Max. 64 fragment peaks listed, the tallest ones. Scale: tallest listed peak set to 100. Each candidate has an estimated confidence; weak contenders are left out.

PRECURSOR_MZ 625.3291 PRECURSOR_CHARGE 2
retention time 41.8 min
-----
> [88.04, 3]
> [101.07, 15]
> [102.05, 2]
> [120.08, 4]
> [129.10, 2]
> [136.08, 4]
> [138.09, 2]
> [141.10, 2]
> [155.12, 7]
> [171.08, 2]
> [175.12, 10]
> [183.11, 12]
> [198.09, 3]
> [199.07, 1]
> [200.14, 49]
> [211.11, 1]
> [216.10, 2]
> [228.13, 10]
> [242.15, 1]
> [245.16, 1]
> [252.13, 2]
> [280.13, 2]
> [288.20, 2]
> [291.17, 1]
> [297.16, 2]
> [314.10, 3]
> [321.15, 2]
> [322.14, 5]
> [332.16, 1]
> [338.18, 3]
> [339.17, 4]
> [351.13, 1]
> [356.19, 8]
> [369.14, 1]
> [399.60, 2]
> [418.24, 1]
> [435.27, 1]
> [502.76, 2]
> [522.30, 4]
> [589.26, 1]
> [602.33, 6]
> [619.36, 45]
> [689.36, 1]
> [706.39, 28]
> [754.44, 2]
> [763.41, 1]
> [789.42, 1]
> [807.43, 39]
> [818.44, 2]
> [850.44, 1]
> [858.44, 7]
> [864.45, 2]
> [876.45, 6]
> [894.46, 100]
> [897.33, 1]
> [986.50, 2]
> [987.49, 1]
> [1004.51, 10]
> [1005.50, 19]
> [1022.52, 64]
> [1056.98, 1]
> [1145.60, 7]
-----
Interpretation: NLQSTSPSFIR - almost certain
Molecular formula: C54H88N16O18 | Mass error: -2.1 ppm
Ions assigned: 175.12 = y1 | 288.20 = y2 | 435.27 = y3 | 522.30 = y4 | 619.36 = y5 | 706.39 = y6 | 807.43 = y7 | 894.46 = y8 | 1022.52 = y9 | 228.13 = b2 | 356.19 = b3 | 418.24 = y3-NH3 | 602.33 = y5-NH3 | 689.36 = y6-NH3 | 789.42 = y7-H2O | 876.45 = y8-H2O | 1004.51 = y9-H2O | 1005.50 = y9-NH3 | 502.76 = y9-H2O(2+) | 211.11 = b2-NH3 | 338.18 = b3-H2O | 339.17 = b3-NH3 | 200.14 = a2 | 198.09 = internal QS-H2O | 216.10 = internal QS | 242.15 = internal LQ | 332.16 = internal PSF | 101.07 = immonium Q | 120.08 = immonium F

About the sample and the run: Sample species: Schistosoma mansoni. Proteins were digested with trypsin. These spectra were measured on Q Exactive HF.